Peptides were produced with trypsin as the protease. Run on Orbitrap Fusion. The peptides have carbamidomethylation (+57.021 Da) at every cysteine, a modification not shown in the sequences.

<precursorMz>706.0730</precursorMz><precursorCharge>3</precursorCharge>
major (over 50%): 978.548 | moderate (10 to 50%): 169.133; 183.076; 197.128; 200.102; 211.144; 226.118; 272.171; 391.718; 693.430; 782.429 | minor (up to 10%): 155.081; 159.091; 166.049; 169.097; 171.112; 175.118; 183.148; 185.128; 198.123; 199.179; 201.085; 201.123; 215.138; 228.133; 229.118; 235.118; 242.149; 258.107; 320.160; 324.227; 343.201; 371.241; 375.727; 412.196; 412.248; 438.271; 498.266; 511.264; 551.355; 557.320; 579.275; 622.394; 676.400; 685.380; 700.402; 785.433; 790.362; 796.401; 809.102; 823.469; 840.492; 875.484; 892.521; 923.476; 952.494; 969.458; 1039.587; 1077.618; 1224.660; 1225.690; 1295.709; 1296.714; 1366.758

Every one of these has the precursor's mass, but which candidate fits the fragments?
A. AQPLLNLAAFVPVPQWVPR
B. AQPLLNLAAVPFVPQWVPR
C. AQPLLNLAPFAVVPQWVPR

Option A.

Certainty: confident, 99%
What each peak is:
- Imm-W, 159.091
- int. VP-CO, 169.133
- y1, 175.118
- b2-NH3, 183.076
- int. PL-CO, 183.148
- int. LA, 185.128
- int. VP, 197.128
- int. QP-CO, 198.123
- b2, 200.102
- int. PL, 211.144
- int. QP, 226.118
- int. LN, 228.133
- y2, 272.171
- int. PLL, 324.227
- y3, 371.241
- y6²⁺, 391.718
- int. PQW, 412.196
- int. PLLN, 438.271
- int. VPQW, 511.264
- int. PLLNL, 551.355
- y4, 557.320
- int. PLLNLA, 622.394
- y5, 685.380
- prec-NH3³⁺, 700.402
- y6, 782.429
- b9, 892.521
- y8, 978.548
- b10, 1039.587
- y9, 1077.618
- y12, 1366.758